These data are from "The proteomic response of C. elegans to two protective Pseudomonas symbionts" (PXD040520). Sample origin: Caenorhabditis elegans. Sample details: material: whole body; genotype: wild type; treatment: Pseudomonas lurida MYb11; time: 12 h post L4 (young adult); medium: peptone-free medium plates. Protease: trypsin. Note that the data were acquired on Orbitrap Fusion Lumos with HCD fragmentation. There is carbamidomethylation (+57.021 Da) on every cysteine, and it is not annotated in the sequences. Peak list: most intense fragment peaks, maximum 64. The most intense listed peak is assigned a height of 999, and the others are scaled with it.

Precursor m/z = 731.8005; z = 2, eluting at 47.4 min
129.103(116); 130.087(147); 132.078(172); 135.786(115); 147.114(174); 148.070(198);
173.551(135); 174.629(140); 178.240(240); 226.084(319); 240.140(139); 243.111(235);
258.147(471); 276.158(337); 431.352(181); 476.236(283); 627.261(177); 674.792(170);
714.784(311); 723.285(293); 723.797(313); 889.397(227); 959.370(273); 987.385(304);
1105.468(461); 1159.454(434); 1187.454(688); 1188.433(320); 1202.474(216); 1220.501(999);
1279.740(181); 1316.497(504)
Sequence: NQDSEYVEAEEK, carrying a sodium ion in place of a proton (+21.982 Da) at an undetermined site - 0.90
Neutral mass: 1461.586 Da
Annotated peaks: y(1) 147.11, y(2) 276.16, y(4) 476.24, y(5) 627.26, y(7) 889.40, y(9) 1105.47, y(10) 1220.50, y(11)^2+ 674.79, b(2) 243.11, b(8) 987.39, b(10) 1187.45, b(11) 1316.50, y(1)-H2O 129.10, y(1)-NH3 130.09, y(2)-H2O 258.15, y(10)-H2O 1202.47, b(2)-NH3 226.08, a(10) 1159.45, precursor-NH3^2+ 723.29